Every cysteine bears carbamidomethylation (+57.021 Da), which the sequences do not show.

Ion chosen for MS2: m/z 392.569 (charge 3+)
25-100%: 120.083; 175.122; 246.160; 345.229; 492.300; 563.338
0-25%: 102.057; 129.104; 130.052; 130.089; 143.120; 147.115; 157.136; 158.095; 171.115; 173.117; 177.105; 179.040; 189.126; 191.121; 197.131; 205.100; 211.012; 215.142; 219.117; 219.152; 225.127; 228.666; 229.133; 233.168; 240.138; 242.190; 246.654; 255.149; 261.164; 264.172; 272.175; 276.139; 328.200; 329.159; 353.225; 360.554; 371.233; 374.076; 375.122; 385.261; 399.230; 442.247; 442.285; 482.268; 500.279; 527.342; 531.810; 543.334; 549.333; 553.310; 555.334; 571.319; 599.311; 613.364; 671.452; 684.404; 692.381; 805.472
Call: IKELEAFVAR
Reliability: 0.99
Also possible: none
Elemental formula: C54H90N14O15 | Share of listed intensity explained: 58% | Cleavages seen: 9 of 9 | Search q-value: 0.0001 | Species: Brochothrix thermosphacta | Measured neutral mass: 1174.685 Da | Residues whose order the peaks leave open: none
Interpreted peaks: 102.057 immonium E, 120.083 immonium F, 143.120 int VA-CO, 158.095 y1-NH3, 171.115 int VA, 173.117 y3(2+), 175.122 y1, 191.121 int AF-CO, 219.117 int AF, 229.133 y2-NH3, 242.190 b2, 246.160 y2, 246.654 y4(2+), 328.200 y3-NH3, 345.229 y3, 353.225 b3-H2O, 371.233 b3, 492.300 y4, 500.279 int KELE, 531.810 y9(2+), 563.338 y5, 613.364 b5, 684.404 b6, 692.381 y6, 805.472 y7

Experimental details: Recorded for this sample: material: bacterial cells; medium: meat simulation medium; time: exponential growth phase. Protein cleavage by trypsin. Setup: Q Exactive HF-X, HCD.